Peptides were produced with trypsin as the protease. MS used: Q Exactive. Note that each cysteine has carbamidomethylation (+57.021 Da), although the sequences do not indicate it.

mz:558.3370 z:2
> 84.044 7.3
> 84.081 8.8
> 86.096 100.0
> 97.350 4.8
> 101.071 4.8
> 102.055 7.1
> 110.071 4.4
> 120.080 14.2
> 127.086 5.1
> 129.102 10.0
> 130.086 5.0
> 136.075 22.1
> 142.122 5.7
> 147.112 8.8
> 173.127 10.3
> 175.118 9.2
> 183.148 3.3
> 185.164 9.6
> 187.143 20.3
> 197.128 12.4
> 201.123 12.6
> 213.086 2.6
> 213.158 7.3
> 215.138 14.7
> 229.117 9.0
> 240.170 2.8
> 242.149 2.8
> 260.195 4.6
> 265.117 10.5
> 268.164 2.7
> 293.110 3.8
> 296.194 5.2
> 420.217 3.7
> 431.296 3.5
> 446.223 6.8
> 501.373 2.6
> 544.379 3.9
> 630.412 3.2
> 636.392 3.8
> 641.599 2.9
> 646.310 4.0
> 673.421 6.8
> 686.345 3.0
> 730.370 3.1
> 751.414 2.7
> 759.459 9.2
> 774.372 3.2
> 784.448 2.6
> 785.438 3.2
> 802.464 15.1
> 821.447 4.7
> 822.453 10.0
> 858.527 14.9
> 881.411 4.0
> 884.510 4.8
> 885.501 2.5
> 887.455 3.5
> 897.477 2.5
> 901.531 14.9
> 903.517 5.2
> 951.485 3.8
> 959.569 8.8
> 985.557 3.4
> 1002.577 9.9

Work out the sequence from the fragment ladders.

The neutral mass is 1114.659 Da for the 2+ precursor at m/z 558.3370.

Starting from water plus a proton (19.018), the y series reads from the C-terminus:
y1 147.112: +128.094 = K
y2 260.195: +113.083 = L/I
y3 431.296: +171.101 = K(+43.01)
y4 544.379: +113.083 = L/I
y5 673.421: +129.042 = E
y6 802.464: +129.043 = E
y7 901.531: +99.067 = V
y8 1002.577: +101.046 = T
From the end of the y ladder to the whole peptide (MH+): 113.09 = L/I

Peptide match ITVEELK[+43.0058]LK; calc. mass 1114.660 Da. The ladders do not distinguish L from I.

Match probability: 90%
Identified fragments: imm(L/I) = 86.096; a2 = 187.143; y6 = 802.464; y7 = 901.531; b2 = 215.138; TV internal = 201.123; b2-H2O = 197.128; TV-CO internal = 173.127; y1-H2O = 129.102; y8 = 1002.577; VE internal = 229.117; imm(K-NH3) = 84.081; y1 = 147.112; imm(E-H2O) = 84.044; imm(E) = 102.055; y5 = 673.421; b3-H2O = 296.194; y1-NH3 = 130.086; y7-NH3 = 884.510; y2 = 260.195; y4 = 544.379; y3 = 431.296; y8-NH3 = 985.557; y6-NH3 = 785.438; y6-H2O = 784.448